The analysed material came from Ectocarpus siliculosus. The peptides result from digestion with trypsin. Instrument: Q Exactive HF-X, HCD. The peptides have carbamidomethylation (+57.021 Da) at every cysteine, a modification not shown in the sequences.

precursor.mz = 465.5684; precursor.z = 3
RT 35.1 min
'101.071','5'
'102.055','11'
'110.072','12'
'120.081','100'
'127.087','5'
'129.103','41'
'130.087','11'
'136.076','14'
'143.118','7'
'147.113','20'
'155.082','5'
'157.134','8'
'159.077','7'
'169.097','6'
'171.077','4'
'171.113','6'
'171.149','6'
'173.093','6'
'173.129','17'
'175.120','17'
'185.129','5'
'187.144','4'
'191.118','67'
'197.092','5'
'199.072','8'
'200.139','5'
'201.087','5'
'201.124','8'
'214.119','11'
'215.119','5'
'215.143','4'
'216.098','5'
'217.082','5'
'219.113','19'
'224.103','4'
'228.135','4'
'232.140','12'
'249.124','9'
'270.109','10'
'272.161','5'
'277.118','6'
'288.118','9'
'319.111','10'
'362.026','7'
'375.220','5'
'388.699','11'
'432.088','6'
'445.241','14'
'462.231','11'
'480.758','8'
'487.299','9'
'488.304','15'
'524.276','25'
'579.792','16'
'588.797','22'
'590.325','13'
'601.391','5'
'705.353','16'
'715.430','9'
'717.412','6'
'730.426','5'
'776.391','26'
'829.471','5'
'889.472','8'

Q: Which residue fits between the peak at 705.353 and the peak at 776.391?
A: Here the gap is 71.038, a match for alanine (A) with its residue mass of 71.037.

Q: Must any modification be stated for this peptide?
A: No.

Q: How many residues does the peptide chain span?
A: Length: 13 residues.

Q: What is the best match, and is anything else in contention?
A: AFESALADKTEGR (firm, 99%)

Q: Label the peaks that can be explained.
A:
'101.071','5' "?"
'102.055','11' "Imm-E"
'110.072','12' "?"
'120.081','100' "Imm-F"
'127.087','5' "?"
'129.103','41' "?"
'130.087','11' "?"
'136.076','14' "?"
'143.118','7' "?"
'147.113','20' "?"
'155.082','5' "?"
'157.134','8' "int AL-CO"
'159.077','7' "int SA"
'169.097','6' "?"
'171.077','4' "?"
'171.113','6' "?"
'171.149','6' "?"
'173.093','6' "?"
'173.129','17' "?"
'175.120','17' "y1"
'185.129','5' "int AL"
'187.144','4' "?"
'191.118','67' "a2"
'197.092','5' "?"
'199.072','8' "int ES-H2O"
'200.139','5' "?"
'201.087','5' "?"
'201.124','8' "?"
'214.119','11' "?"
'215.119','5' "?"
'215.143','4' "?"
'216.098','5' "?"
'217.082','5' "int ES"
'219.113','19' "b2"
'224.103','4' "?"
'228.135','4' "?"
'232.140','12' "y2"
'249.124','9' "int FE-CO"
'270.109','10' "int ESA-H2O"
'272.161','5' "int SAL"
'277.118','6' "int FE"
'288.118','9' "int ESA"
'319.111','10' "?"
'362.026','7' "?"
'375.220','5' "?"
'388.699','11' "y7^2"
'432.088','6' "?"
'445.241','14' "y8^2"
'462.231','11' "y4"
'480.758','8' "y9^2"
'487.299','9' "?"
'488.304','15' "?"
'524.276','25' "y10^2"
'579.792','16' "y11-H2O^2"
'588.797','22' "y11^2"
'590.325','13' "y5"
'601.391','5' "?"
'705.353','16' "y6"
'715.430','9' "?"
'717.412','6' "?"
'730.426','5' "?"
'776.391','26' "y7"
'829.471','5' "?"
'889.472','8' "y8"

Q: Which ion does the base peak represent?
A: For m/z 120.081, the assignment is Imm-F: the immonium ion of phenylalanine.

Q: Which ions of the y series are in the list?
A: y1, y2, y4, y5, y6, y7, y8, y9, y10 and y11.